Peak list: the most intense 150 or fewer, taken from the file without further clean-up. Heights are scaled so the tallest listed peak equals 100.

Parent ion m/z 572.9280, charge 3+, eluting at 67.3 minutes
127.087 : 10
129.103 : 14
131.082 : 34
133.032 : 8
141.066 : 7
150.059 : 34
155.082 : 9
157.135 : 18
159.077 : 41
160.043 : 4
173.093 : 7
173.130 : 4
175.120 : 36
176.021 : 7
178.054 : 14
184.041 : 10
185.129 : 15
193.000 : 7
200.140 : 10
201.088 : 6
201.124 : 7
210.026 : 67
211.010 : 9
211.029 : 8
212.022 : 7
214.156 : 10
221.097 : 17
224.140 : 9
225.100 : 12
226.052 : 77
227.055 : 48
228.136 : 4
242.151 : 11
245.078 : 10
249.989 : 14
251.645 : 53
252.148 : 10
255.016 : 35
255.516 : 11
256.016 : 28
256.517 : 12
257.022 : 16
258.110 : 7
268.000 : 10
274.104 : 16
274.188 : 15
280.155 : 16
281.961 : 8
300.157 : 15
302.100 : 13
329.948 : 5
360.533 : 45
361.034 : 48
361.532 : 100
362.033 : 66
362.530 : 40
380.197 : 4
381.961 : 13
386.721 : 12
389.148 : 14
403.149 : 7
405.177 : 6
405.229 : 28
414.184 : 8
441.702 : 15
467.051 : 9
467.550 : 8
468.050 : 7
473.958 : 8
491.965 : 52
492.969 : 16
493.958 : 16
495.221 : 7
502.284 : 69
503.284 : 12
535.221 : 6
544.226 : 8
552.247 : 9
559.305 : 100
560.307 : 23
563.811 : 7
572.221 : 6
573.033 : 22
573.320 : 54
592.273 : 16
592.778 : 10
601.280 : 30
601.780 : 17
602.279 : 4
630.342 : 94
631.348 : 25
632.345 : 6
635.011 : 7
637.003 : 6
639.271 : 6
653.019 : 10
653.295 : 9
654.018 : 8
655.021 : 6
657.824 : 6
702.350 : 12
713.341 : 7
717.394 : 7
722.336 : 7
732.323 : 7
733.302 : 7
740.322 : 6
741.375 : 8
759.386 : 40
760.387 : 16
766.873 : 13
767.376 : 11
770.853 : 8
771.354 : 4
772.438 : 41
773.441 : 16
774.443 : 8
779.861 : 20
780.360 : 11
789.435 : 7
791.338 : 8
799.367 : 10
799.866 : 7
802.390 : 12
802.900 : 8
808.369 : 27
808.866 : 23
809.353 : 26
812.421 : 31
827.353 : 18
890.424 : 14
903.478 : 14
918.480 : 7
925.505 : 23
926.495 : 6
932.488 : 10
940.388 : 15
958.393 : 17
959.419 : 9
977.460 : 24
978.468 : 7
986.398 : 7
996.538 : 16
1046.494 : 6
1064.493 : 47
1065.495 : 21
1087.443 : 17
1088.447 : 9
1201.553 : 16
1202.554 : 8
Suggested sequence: TGDEIHSSMEAGPMVR
How sure: 99%
Mods: none
Elemental formula: C69H113N21O26S2
Calculated monoisotopic mass: 1715.7607 Da
Mass error: +0.9 ppm
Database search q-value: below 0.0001
Observed mass: 1715.762 Da
Identified fragments: int GP-CO at 127.087, a2 at 131.082, b2-H2O at 141.066, int GP at 155.082, b2 at 159.077, int EA-CO at 173.093, y1 at 175.120, int EA at 201.088, int HS at 225.100, int DE at 245.078, y4++ at 251.645, y4++ iso1 at 252.148, int EAG at 258.110, b3 at 274.104, y2 at 274.188, y5++ at 280.155, int GDE at 302.100, y7++ at 380.197, int MEAG at 389.148, b4 at 403.149, b8-H2O++ at 405.177, y3 at 405.229, b8++ at 414.184, int DEIH at 495.221, y4 at 502.284, y4 iso1 at 503.284, b10-H2O++ at 535.221, b10++ at 544.226, y5 at 559.305, y5 iso1 at 560.307, y11-H2O++ at 592.273, y11-H2O++ iso1 at 592.778, y11++ at 601.280, y11++ iso1 at 601.780, y11++ iso2 at 602.279, y6 at 630.342, y6 iso1 at 631.348, y6 iso2 at 632.345, b6 at 653.295, y12++ at 657.824, y13-H2O++ at 713.341, y13++ at 722.336, b7 at 740.322, y7-H2O at 741.375, y7 at 759.386, y7 iso1 at 760.387, y14-H2O++ at 770.853, y14-H2O++ iso1 at 771.354, y14++ at 779.861, y14++ iso1 at 780.360, y15-H2O++ at 799.367, y15-H2O++ iso1 at 799.866, y15++ at 808.369, y15++ iso1 at 808.866, b8-H2O at 809.353, b8 at 827.353, y8 at 890.424, b9-H2O at 940.388, b9 at 958.393, y9 at 977.460, y9 iso1 at 978.468, y10-H2O at 1046.494, y10 at 1064.493, y10 iso1 at 1065.495, b10 at 1087.443, b10 iso1 at 1088.447, y11 at 1201.553, y11 iso1 at 1202.554

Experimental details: Proteins were proteolysed with trypsin. Tandem mass spectra were obtained on Q Exactive.